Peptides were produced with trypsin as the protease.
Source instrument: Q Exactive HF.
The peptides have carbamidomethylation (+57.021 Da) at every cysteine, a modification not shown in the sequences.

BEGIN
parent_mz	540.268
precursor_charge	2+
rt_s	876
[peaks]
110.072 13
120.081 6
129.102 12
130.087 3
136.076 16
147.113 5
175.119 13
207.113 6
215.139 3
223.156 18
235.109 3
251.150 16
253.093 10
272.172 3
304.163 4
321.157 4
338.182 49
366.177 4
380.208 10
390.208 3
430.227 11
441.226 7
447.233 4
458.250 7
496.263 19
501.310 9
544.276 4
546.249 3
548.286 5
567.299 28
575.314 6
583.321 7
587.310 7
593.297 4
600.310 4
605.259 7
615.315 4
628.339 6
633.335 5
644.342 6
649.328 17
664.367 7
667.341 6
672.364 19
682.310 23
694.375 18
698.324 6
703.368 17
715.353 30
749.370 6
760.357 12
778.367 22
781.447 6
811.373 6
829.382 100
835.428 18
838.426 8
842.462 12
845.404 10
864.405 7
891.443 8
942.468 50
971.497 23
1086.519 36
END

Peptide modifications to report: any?
No, none to report.

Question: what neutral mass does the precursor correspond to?
(m/z − 1.00728) × 2 = 1078.521 Da.

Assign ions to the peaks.
  110.07 imm. H
  120.08 imm. F
  136.08 imm. Y
  175.12 y1
  223.16 a2
  251.15 b2
  321.16 y2-NH3
  338.18 y2
  380.21 b3-H2O
  682.31 y6
  811.37 y7-H2O
  829.38 y7
  942.47 y8

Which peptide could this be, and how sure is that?
HLFGTADYR
Confidence: 99%

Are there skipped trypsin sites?
Missed cleavages: none.